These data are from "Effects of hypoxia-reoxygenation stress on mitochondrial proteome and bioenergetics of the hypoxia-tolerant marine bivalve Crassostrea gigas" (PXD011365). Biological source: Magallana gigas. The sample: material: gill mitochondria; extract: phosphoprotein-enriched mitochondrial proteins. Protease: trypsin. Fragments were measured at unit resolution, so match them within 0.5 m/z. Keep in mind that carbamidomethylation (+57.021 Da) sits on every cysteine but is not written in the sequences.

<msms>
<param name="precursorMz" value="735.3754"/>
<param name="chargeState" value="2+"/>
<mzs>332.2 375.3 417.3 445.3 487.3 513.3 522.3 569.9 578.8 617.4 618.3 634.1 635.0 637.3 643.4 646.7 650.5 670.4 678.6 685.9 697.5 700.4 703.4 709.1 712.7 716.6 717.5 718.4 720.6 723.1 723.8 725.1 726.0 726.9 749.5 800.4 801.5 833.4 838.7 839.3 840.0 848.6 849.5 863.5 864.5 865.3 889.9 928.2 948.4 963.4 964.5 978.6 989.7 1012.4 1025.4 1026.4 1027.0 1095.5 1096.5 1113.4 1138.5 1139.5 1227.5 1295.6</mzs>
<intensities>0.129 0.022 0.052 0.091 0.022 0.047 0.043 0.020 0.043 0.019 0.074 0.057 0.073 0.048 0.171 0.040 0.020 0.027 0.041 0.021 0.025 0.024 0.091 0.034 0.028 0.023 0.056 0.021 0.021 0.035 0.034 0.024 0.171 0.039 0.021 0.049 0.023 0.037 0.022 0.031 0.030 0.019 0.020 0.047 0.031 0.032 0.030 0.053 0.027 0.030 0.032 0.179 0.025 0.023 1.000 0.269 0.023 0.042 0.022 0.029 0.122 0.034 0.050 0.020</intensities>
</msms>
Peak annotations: 1025.4 [y8] | 1026.4 [y8 iso1] | 643.4 [y10++] | 726.0 [parent-H2O++] | 332.2 [b3] | 1138.5 [y9] | 445.3 [b4] | 417.3 [a4] | 800.4 [y6] | 637.3 [y5] | 522.3 [y4] | 1095.5 [b9] | 833.4 [b7] | 1139.5 [y9 iso1] | 670.4 [b6] | 948.4 [b8] | 801.5 [y6 iso1] | 1096.5 [b9 iso1] | 375.3 [y3] | 1295.6 [b11]
Candidates:
1) LAM[Oxidation]LPQYDFSIR: 0.99
Mods: oxidation on M3
Molecular formula: C67H104N16O19S
Intensity explained: 59%
Cleavages seen: 8 of 11
Neutral mass: 1468.736 Da